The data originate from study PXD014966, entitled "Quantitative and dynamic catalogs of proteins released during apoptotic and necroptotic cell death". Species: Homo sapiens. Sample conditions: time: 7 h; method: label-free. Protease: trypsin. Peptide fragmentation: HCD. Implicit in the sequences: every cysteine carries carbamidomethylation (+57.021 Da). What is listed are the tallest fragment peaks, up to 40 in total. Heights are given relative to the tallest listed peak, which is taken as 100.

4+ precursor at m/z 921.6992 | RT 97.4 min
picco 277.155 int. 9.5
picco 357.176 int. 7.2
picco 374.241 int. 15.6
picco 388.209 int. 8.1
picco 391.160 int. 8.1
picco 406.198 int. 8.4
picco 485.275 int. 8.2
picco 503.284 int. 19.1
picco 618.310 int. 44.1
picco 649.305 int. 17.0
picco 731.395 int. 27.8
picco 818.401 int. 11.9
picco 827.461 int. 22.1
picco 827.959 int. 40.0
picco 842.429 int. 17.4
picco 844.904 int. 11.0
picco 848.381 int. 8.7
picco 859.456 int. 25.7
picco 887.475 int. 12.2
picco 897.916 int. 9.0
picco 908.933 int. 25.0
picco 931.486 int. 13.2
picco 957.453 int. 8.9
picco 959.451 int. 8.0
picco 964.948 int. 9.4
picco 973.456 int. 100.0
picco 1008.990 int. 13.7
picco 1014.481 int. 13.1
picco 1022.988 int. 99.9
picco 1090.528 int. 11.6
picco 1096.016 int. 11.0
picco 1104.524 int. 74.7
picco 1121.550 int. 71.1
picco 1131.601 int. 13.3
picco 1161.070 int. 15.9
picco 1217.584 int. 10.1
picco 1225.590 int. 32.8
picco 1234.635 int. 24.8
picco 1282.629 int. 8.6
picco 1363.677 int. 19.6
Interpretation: IHHELNQFCSAHTLQEVYIELFDQIDENLK (90%)
Modifications: only the fixed ones; Molecular formula: C164H247N43O52S; Theoretical neutral mass: 3682.7726 Da; Precursor mass error: -1.3 ppm; Backbone bonds with an ion: 14 of 29; Protein match: Erlin-1 (ERLIN1, O75477); Position in protein: 122-151; Order taken from the database: I1-H3, E4-L14, F22-D23, N28-K30
Annotated peaks: 277.155 is int YI, 357.176 is int ELN, 374.241 is y3, 388.209 is b3, 391.160 is int FDQ, 406.198 is int YIE, 485.275 is y4-H2O, 503.284 is y4, 618.310 is y5, 649.305 is b16³⁺, 731.395 is y6, 842.429 is y7-NH3, 844.904 is b14²⁺, 859.456 is y7, 908.933 is b15²⁺, 957.453 is y8-NH3, 964.948 is b16-NH3²⁺, 973.456 is b16²⁺, 1014.481 is b17-NH3²⁺, 1022.988 is b17²⁺, 1096.016 is b18-NH3²⁺, 1104.524 is b18²⁺, 1121.550 is y9, 1161.070 is b19²⁺, 1225.590 is b20²⁺, 1234.635 is y10, 1363.677 is y11